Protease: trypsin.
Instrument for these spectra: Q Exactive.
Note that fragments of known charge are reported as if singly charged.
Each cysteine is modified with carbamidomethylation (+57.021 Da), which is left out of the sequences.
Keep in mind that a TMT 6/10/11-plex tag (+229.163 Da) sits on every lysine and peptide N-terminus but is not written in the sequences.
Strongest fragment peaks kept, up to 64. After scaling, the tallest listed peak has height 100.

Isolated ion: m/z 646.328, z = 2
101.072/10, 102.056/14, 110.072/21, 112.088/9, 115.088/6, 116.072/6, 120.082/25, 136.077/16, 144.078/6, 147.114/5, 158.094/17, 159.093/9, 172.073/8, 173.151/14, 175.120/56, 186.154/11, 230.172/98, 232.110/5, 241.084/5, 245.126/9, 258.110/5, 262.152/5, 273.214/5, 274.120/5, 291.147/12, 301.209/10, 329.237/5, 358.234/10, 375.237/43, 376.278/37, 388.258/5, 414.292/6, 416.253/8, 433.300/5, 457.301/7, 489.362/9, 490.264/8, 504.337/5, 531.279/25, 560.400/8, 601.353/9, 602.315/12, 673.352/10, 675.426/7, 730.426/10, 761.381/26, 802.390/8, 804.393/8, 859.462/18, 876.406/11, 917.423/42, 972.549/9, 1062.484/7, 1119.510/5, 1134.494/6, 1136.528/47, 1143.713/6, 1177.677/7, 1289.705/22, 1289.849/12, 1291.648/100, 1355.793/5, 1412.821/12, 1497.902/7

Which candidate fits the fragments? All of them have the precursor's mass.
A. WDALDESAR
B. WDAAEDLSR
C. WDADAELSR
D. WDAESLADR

Option: B; peptide: WDAAEDLSR. Matches (b and y ions) = 6 for A, 12 for B, 9 for C and 6 for D.

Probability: 99%
Labelled peaks: p+ (1291.648) | whole tag (230.172) | y1+ (175.120) | y3+ (375.237) | b6+ (917.423) | y7+ (761.381) | b2+ (531.279) | y1-NH3+ (158.094) | imm E (102.056) | b3+ (602.315) | y8+ (876.406) | b4+ (673.352) | imm R-NH3 (112.088) | y2-NH3+ (245.126) | imm W (159.093) | y4+ (490.264) | b5+ (802.390) | b1+ (416.253) | DAA internal (258.110) | a1+ (388.258) | y2+ (262.152)